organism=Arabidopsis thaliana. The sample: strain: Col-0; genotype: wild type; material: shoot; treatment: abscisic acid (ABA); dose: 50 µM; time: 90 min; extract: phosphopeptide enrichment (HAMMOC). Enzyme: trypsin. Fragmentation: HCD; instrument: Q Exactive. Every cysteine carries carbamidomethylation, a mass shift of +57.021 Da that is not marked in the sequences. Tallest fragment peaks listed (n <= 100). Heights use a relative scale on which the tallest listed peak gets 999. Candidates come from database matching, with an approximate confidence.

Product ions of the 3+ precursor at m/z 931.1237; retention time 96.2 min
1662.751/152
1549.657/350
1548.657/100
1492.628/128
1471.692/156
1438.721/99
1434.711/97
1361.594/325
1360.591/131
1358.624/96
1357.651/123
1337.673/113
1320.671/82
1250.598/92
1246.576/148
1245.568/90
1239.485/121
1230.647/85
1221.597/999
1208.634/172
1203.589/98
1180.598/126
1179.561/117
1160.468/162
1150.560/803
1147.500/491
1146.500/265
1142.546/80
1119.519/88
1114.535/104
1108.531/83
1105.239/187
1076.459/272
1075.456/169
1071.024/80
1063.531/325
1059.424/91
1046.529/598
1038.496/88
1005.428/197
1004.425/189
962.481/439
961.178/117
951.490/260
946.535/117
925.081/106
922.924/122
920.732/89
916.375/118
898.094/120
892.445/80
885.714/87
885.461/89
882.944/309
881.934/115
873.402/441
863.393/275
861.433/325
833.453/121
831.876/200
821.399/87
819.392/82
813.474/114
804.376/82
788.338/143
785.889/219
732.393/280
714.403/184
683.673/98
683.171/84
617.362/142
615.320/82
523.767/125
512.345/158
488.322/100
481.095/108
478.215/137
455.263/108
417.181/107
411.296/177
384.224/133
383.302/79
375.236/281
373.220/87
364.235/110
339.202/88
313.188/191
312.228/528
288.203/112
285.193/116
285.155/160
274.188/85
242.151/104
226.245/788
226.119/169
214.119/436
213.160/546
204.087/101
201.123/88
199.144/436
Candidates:
1. LVVVTSDVENDGENVASTTEDEITVR [99%]
Modified residues: none; Formula: C115H191N31O49; Theoretical neutral mass: 2790.3407 Da; Precursor error: +3.1 ppm; Explained intensity: 33%; Observed mass: 2790.349 Da; Residues the ladder does not order: L1-V2, S6-D7, E9-E13, V25-R26
Interpreted peaks: 1221.597 y11, 1150.560 y10, 213.160 b2, 312.228 b3, 962.481 y8, 1063.531 y9, 861.433 y7, 375.236 y3, 732.393 y6, 714.403 b7, 411.296 b4, 285.155 int. NVA, 512.345 b5, 1471.692 b14, 617.362 y5, 1357.651 b13, 813.474 b8, 488.322 y4, 1203.589 y11-H2O, 1434.711 y13, 274.188 y2, 1320.671 y12, 383.302 a4